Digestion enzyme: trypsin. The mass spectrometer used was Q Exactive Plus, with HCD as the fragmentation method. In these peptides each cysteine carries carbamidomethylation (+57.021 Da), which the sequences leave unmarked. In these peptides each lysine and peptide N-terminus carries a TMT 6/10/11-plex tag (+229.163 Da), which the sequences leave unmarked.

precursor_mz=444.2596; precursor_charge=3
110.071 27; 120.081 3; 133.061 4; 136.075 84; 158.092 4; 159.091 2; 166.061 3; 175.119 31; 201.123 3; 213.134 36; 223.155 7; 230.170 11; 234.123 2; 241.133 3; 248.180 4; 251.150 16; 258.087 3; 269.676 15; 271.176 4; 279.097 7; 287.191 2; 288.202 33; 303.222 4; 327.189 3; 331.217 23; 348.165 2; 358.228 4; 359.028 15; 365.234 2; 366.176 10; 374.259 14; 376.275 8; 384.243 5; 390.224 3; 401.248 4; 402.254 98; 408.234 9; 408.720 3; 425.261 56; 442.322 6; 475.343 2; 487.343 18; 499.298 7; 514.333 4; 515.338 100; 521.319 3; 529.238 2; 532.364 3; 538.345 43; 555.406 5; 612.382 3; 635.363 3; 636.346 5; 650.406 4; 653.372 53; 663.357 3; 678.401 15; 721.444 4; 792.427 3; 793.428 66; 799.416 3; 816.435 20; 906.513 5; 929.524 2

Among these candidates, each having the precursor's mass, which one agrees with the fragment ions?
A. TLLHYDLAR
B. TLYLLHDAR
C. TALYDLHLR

C
Series b and y, matched ions: 2 for A, 2 for B and 17 for C.

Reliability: very high
Explained peaks:
515.338 → b3
402.254 → b2
136.075 → imm. Y
793.428 → b5
425.261 → y3
653.372 → y5
538.345 → y4
213.134 → y3^2
288.202 → y2
175.119 → y1
110.071 → imm. H
331.217 → b1
816.435 → y6
487.343 → a3
251.150 → internal-LH
269.676 → y4^2
678.401 → b4
374.259 → a2
230.170 → intact tag
366.176 → internal-DLH
408.234 → y3-NH3
223.155 → internal-LH-CO
279.097 → internal-YD
906.513 → b6
384.243 → b2-H2O
636.346 → y5-NH3
271.176 → y2-NH3
303.222 → a1
650.406 → a4
158.092 → y1-NH3
521.319 → y4-NH3
635.363 → y5-H2O
327.189 → y5^2
408.720 → y6^2
799.416 → y6-NH3
929.524 → y7
529.238 → internal-YDLH